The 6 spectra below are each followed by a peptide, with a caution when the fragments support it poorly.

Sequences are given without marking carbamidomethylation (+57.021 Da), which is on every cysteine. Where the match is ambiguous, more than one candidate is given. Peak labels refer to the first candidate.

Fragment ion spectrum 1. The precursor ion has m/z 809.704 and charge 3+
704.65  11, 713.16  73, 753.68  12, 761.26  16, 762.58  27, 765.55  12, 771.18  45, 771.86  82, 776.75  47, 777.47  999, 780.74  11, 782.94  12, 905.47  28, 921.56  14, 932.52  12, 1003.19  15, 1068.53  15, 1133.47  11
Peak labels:
| m/z | ion |
|---|---|
| 713.16 | y13++ |
| 905.47 | b8-H3PO4 |
| 1133.47 | b11-H3PO4 |
| 762.58 | b14-H3PO4++ |
| 777.47 | precursor-H3PO4+++ |
First choice: RYEQGS[+79.9663]SDGGNKFDGLNLYVK
ID confidence: low
Competing matches: RYEQGSS[+79.9663]DGGNKFDGLNLYVK - very low
Positional isomers that this scan does not fully resolve.

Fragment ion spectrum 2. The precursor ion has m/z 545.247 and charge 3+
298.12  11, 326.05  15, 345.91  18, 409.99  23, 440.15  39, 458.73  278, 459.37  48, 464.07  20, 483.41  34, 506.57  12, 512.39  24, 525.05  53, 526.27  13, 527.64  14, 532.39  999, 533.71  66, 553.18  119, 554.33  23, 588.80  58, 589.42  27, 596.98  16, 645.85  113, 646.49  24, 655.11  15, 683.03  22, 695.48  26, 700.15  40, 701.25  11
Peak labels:
| m/z | ion |
|---|---|
| 458.73 | y7++ |
| 532.39 | y8++ +F |
| 588.80 | y9++ +I |
| 645.85 | y10++ +N |
| 695.48 | y11++ +V |
| 483.41 | y8-H3PO4++ |
| 440.15 | b4-H2O |
| 553.18 | b5-H2O |
First choice: EDVNIFPEKGS[+79.9663]YR
ID confidence: high
Competing matches: EDVNIFPEKGSY[+79.9663]R - very low
Positional isomers that this scan does not fully resolve.
Mods: phosphorylation on S11
Calculated mass: 1632.7185 Da
Explained intensity: 77%
Residues whose order the peaks leave open: E1-D2, P7-R13

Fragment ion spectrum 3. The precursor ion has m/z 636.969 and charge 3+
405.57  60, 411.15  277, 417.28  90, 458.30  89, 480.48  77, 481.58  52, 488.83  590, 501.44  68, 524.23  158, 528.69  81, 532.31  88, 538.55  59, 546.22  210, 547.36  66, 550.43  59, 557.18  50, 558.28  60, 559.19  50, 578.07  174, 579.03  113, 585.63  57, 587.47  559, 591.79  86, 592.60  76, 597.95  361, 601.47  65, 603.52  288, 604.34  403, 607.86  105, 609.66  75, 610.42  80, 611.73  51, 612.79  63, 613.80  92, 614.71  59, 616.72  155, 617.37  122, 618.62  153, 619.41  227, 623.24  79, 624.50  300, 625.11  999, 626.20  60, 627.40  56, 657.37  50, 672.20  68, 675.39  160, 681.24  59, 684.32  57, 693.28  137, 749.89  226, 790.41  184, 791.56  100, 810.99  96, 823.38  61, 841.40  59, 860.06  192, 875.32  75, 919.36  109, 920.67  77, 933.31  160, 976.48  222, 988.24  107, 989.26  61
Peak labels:
| m/z | ion |
|---|---|
| 411.15 | y3 +S[+79.9663]PK |
| 524.23 | y4 +I |
| 976.48 | y8 |
| 488.83 | y8++ |
| 532.31 | y9++ +S |
| 841.40 | y15++ |
| 557.18 | b5 |
| 672.20 | b6 +D |
| 933.31 | b9 +SSS |
| 693.28 | b13++ |
| 749.89 | b14++ +I |
| 458.30 | b9-H2O++ |
| 619.41 | y11++ or y5-H2O |
| 604.34 | precursor-H3PO4+++ |
First choice: LNIDTDSSSPQNIIS[+79.9663]PK
ID confidence: high
Mods: phosphorylation on S15
Calculated mass: 1907.8878 Da
Explained intensity: 30%
Residues whose order the peaks leave open: L1-N2, I3-T5, P10-I13, S15-K17

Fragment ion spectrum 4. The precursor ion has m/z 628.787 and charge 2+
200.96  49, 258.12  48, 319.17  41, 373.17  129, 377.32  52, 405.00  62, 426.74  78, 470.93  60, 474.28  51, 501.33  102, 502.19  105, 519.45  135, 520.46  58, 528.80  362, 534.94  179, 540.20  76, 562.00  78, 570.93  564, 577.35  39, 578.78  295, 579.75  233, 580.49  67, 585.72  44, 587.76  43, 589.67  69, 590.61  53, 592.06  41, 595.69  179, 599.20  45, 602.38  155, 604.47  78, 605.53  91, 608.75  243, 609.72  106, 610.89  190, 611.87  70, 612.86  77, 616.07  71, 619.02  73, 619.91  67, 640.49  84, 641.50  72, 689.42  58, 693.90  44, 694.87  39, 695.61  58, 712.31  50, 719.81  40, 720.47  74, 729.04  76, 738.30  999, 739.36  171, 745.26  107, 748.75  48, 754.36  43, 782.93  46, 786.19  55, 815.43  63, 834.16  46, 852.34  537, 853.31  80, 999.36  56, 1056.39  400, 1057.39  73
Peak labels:
| m/z | ion |
|---|---|
| 373.17 | y3 +PTR |
| 540.20 | y4 +S[+79.9663] |
| 738.30 | y6 +PT |
| 852.34 | y7 +N |
| 426.74 | y7++ |
| 999.36 | y8 +F |
| 1056.39 | y9 +G |
| 528.80 | y9++ |
| 754.36 | y7-H3PO4 |
| 501.33 | b5-H2O |
| 502.19 | b5-NH3 |
| 599.20 | b6-NH3 |
| 739.36 | y6 iso1 |
| 853.31 | y7 iso1 |
| 1057.39 | y9 iso1 |
First choice: SIGFNPTS[+79.9663]PTR
ID confidence: high
Mods: phosphorylation on S8
Calculated mass: 1255.5598 Da
Explained intensity: 41%
Residues whose order the peaks leave open: S1-I2, P6-T7, P9-R11

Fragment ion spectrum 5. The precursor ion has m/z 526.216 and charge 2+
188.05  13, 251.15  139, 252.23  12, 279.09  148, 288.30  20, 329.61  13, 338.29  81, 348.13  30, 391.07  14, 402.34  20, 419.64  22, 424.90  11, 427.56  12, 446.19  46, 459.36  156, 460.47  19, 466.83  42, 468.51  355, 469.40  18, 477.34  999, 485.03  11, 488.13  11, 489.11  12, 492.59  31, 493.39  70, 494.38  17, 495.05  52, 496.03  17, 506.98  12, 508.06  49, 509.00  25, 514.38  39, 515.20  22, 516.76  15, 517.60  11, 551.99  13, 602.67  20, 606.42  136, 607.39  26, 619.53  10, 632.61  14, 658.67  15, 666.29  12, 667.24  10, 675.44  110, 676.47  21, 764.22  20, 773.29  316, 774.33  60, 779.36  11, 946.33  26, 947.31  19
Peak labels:
| m/z | ion |
|---|---|
| 402.34 | y3 +NLR |
| 459.36 | y4 +G |
| 606.42 | y5 +F |
| 773.29 | y6 +S[+79.9663] |
| 468.51 | y7++ +Y |
| 279.09 | b2 +DY |
| 446.19 | b3 +S[+79.9663] |
| 764.22 | b6 +FGN |
| 675.44 | y6-H3PO4 |
| 338.29 | y6-H3PO4++ |
| 348.13 | b3-H3PO4 |
| 495.05 | b4-H3PO4 |
| 666.29 | b6-H3PO4 |
| 779.36 | b7-H3PO4 |
| 251.15 | a2 |
| 477.34 | precursor-H3PO4++ |
| 460.47 | y4 iso1 |
| 496.03 | b4-H3PO4 iso1 |
| 607.39 | y5 iso1 |
| 676.47 | y6-H3PO4 iso1 |
| 774.33 | y6 iso1 |
First choice: DYS[+79.9663]FGNLR
ID confidence: very high
Mods: phosphorylation on S3
Calculated mass: 1050.4172 Da
Explained intensity: 82%
From protein: Putative potassium transporter 12 (POT12, O80739)
Residues whose order the peaks leave open: L7-R8

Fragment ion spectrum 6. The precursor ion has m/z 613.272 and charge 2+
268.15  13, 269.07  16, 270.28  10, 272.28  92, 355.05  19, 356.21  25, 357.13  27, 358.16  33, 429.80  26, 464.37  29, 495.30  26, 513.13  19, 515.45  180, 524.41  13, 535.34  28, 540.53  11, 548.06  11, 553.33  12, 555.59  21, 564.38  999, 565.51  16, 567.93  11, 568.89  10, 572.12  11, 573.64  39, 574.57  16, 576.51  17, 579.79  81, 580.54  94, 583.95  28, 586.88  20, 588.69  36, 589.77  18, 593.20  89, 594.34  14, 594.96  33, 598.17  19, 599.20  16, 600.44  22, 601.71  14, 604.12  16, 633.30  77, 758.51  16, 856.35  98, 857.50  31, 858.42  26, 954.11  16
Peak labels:
| m/z | ion |
|---|---|
| 272.28 | y2 +PR |
| 633.30 | y5 +PPS[+79.9663] |
| 429.80 | y7++ +PK |
| 593.20 | b5 |
| 535.34 | y5-H3PO4 |
| 464.37 | y8-H3PO4++ |
| 495.30 | b5-H3PO4 |
| 856.35 | b8-H3PO4 |
| 564.38 | precursor-H3PO4++ |
| 594.34 | b5 iso1 |
| 857.50 | b8-H3PO4 iso1 |
First choice: SLS[+79.9663]PKPPS[+79.9663]PR
ID confidence: high
Mods: phosphorylation on S3 and phosphorylation on S8
Calculated mass: 1224.5305 Da
Explained intensity: 61%
Residues whose order the peaks leave open: S1-S3, P4-K5, P6-S8, P9-R10

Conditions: Sample: Arabidopsis thaliana. Proteolysis: trypsin. Acquisition was done on LTQ Orbitrap. Fragment masses are of low resolution, good to about 0.5 m/z.